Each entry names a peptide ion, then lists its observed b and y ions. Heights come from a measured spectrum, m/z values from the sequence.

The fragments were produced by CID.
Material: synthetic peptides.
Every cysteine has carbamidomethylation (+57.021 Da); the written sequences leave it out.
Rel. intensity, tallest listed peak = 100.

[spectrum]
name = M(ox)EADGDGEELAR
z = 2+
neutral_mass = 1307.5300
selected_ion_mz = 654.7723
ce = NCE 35
                 mz  relative abundance          assignment
           1161.502                   6                 y11
           1134.426                   8                 b11
           1063.388                  12                 b10
           1032.459                  84                 y10
            961.422                 100                  y9
            950.304                   9                  b9
            846.395                  74                  y8
            821.262                  10                  b8
            789.374                  21                  y7
            692.219                   2                  b7
            674.347                  67                  y6
            635.198                  34                  b6
            617.325                  14                  y5
            520.171                   6                  b5
            516.733                   6               y10++
            488.283                  30                  y4
            481.215                   3                y9++
            463.149                  39                  b4
            395.190                   1                y7++
            359.240                  19                  y3
            348.122                  38                  b3
            277.085                  35                  b2
            246.156                  16                  y2

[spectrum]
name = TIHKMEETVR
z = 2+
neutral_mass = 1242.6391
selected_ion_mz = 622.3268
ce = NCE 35
                 mz  relative abundance          assignment
           1069.535                   2                  b9
           1029.515                   7                  y8
            970.466                   1                  b8
            892.456                  26                  y7
            869.419                   3                  b7
            764.361                  35                  y6
            740.376                   3                  b6
            633.320                   7                  y5
            611.333                   4                  b5
            571.803                   3                y9++
            515.261                 100                y8++
            504.278                   5                  y4
            485.737                   1                b8++
            480.293                   6                  b4
            446.731                   4                y7++
            375.235                   3                  y3
            352.198                  12                  b3
            317.164                   1                y5++
            306.170                   1                b5++
            274.187                   1                  y2
            215.139                   1                  b2
            175.119                   1                  y1

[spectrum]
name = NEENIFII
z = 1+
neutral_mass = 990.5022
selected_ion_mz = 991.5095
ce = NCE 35
                 mz  relative abundance          assignment
            877.467                   1                  y7
            860.415                 100                  b7
            748.424                   1                  y6
            747.331                  47                  b6
            619.381                   1                  y5
            600.262                  34                  b5
            505.338                   1                  y4
            487.178                   6                  b4
            392.254                   1                  y3
            373.135                   2                  b3

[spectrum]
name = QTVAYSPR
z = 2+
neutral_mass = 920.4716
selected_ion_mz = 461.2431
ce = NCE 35
                 mz  relative abundance          assignment
            793.420                   1                  y7
            692.373                  16                  y6
            650.314                   1                  b6
            593.304                  25                  y5
            563.282                   2                  b5
            522.267                  33                  y4
            400.219                   3                  b4
            397.214                   1                y7++
            359.204                 100                  y3
            346.690                   5                y6++
            329.182                   3                  b3
            297.156                   1                y5++
            272.172                   8                  y2
            261.637                   1                y4++
            230.114                   7                  b2
            175.119                   1                  y1

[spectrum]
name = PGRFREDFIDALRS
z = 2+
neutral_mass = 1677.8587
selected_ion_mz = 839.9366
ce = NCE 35
                 mz  relative abundance          assignment
           1417.722                   1                 b12
           1368.691                   1                 y11
           1304.638                   2                 b11
           1233.601                  16                 b10
           1221.622                   1                 y10
           1118.574                   8                  b9
           1065.521                   3                  y9
           1005.490                   2                  b8
            936.479                   6                  y8
            858.422                  10                  b7
            821.452                 100                  y7
            791.410                   3               y13++
            787.415                  61               b13++
            743.395                   7                  b6
            709.365                   4               b12++
            684.849                   3               y11++
            674.383                   3                  y6
            617.304                   7               b10++
            614.352                   9                  b5
            611.315                  16               y10++
            561.299                   2                  y5
            533.264                   1                y9++
            503.249                   4                b8++
            458.251                   1                  b4
            446.272                  16                  y4
            411.229                   1                y7++
            375.235                   5                  y3
            311.183                   3                  b3
            262.151                   1                  y2

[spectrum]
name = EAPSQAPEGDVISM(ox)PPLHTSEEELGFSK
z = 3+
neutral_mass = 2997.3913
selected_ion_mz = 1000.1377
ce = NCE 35
                 mz  relative abundance          assignment
           1917.926                   1                 y17
           1804.842                   1                 y16
           1570.775                   2                 y14
           1525.684                   1                 b15
           1473.722                   1                 y13
           1435.182                   1               y27++
           1428.631                   2                 b14
           1383.134                   1               b26++
           1376.669                   3                 y12
           1309.600                   1               b25++
           1307.621                   2               y24++
           1281.596                   3                 b13
           1281.089                   2               b24++
           1263.585                   1                 y11
           1243.591                  28               y23++
           1208.073                 100               y22++
           1194.564                   1                 b12
           1160.026                   1               b22++
           1159.547                   2               y21++
           1126.526                   1                 y10
           1095.505                   6               b21++
           1095.025                   6               y20++
           1081.480                   1                 b11
           1066.514                   2               y19++
           1030.983                   1               b20++
           1025.479                   2                  y9
           1009.001                   3               y18++
            987.467                   7               b19++
            982.411                  14                 b10
            959.467                   9               y17++
            938.447                   2                  y8
            936.943                   3               b18++
            902.925                   8               y16++
            867.384                   1                  b9
            859.409                   4               y15++
            810.363                   2                  b8
            809.404                   1                  y7
            785.891                  16               y14++
            737.365                   1               y13++
            688.838                   1               y12++
            681.320                   1                  b7
            680.361                   1                  y6
            584.267                   4                  b6
            551.319                   1                  y5
            513.243                   1                y9++
            513.230                   1                  b5
            438.235                   2                  y4
            405.206                   1                y7++
            385.172                   2                  b4
            381.213                   1                  y3
            340.684                   1                y6++
            298.140                   1                  b3